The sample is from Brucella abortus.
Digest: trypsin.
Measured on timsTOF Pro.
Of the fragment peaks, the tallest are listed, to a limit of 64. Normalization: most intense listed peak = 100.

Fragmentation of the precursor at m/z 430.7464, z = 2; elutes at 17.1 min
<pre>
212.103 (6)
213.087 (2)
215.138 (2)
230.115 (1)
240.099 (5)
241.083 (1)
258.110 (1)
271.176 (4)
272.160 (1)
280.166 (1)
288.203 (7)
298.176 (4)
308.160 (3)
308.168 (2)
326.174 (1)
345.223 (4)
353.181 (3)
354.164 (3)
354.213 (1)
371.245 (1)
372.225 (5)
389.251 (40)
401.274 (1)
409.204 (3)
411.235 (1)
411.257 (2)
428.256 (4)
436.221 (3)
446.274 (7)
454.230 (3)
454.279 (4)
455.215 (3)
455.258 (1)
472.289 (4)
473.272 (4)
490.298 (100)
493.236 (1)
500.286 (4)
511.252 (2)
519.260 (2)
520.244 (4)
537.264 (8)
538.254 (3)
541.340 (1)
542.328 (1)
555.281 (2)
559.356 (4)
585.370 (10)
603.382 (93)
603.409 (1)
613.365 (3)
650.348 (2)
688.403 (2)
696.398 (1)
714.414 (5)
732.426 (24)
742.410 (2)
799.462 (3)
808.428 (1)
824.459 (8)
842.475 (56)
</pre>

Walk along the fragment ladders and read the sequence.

The precursor ion at m/z 430.7464 carries charge 2+, so its neutral mass is 859.478 Da.

y series from the C-terminal end, starting value H2O + H+ (19.018):
y2 288.203: +269.185 = possibly L/I + R
y3 389.251: +101.048 = T
y4 490.298: +101.047 = T
y5 603.382: +113.084 = L/I
y6 732.426: +129.044 = E
MH+ - last y ion: 128.06 = Q

These singly charged ions give only part of the sequence: QELTT<gap 269.185>. Mass does not tell L from I, so L stands for either.

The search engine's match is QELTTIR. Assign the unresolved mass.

Gap 269.185 -> IR (269.185)
The whole peptide comes to 859.476 Da, against 859.478 measured.

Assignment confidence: high, 99%
Explained peaks: 215.14: int(LT) | 230.12: a2 | 240.10: b2-H2O | 241.08: b2-NH3 | 258.11: b2 | 271.18: y2-NH3 | 288.20: y2 | 353.18: b3-H2O | 354.16: b3-NH3 | 372.23: y3-NH3 | 389.25: y3 | 454.23: b4-H2O | 455.22: b4-NH3 | 472.29: y4-H2O | 473.27: y4-NH3 | 490.30: y4 | 555.28: b5-H2O | 585.37: y5-H2O | 603.38: y5 | 714.41: y6-H2O | 732.43: y6